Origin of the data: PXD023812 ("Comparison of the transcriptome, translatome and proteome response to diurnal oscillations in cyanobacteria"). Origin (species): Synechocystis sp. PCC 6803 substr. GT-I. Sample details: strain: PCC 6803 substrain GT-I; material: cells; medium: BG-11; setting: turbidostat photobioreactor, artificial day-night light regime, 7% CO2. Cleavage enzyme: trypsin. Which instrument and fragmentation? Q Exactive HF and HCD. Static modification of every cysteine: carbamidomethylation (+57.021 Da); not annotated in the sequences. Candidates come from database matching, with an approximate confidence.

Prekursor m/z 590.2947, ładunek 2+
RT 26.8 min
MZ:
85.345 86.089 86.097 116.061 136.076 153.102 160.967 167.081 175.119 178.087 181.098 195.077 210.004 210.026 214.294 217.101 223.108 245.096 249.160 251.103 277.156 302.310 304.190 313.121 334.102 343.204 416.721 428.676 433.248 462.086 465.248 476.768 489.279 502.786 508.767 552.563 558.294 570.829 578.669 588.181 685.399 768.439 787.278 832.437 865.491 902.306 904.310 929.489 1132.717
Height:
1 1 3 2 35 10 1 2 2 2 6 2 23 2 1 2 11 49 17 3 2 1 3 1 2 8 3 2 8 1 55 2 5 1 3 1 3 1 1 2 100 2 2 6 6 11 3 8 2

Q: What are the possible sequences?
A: YSPM[Oxidation]PVSVQR
Probability correct: 0.99
Also possible: nothing close

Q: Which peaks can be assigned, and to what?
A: imm(Y) 136.08, y1 175.12, PM[Oxidation]-CO internal 217.10, a2 223.11, PM[Oxidation] internal 245.10, b2 251.10, y6^2 343.20, y7^2 416.72, y8-CH4SO^2 433.25, y8^2 465.25, y9-CH4SO^2 476.77, y4 489.28, y9^2 508.77, parent-CH4SO^2 558.29, y6 685.40, y7-CH4SO 768.44, y7 832.44, y8-CH4SO 865.49, y8 929.49

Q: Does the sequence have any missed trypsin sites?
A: Missed sites: 0.

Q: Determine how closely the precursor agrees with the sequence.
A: Theory gives m/z 590.2950; the error is then -0.5 ppm.

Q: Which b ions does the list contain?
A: b2.